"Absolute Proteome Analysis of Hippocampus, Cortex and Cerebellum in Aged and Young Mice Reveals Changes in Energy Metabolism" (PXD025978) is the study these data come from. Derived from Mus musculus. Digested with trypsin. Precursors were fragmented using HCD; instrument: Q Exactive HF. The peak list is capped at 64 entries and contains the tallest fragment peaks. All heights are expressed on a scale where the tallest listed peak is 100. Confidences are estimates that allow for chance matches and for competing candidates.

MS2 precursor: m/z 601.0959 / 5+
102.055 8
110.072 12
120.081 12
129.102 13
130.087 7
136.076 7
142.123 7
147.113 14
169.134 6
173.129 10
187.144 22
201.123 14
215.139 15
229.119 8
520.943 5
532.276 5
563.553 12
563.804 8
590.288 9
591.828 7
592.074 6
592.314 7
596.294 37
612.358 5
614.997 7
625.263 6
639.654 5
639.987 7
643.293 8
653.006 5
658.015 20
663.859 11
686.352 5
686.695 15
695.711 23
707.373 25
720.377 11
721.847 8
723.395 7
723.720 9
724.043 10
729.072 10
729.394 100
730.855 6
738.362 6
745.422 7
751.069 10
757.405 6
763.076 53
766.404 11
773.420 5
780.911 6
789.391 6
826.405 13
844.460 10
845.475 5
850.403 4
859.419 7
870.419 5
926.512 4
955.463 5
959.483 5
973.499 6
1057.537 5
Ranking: {"LMHSSSLNNTSISRFGVNTENEDHLAK": 0.90}
Chemical formula: C125H201N39O45S
Calculated mass: 3000.4359 Da
Mass error: +2.4 ppm
Cleavages seen: 7 of 26
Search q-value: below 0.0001
Protein's organism: Mus musculus
Observed mass: 3000.443 Da
Residues whose order the peaks leave open: L1-S6, L7-N8, N9-T10, S11-N18, N21-A26
Peaks accounted for: 102.06 imm. E, 110.07 imm. H, 120.08 imm. F, 129.10 y1-H2O, 130.09 y1-NH3, 147.11 y1, 201.12 y2-NH3, 639.65 y17³⁺, 639.99 y17³⁺ isotope, 643.29 b6, 738.36 b7-H2O, 826.41 y7, 850.40 y15-NH3²⁺, 870.42 b8, 955.46 y8, 973.50 b18²⁺, 1057.54 y19-H2O²⁺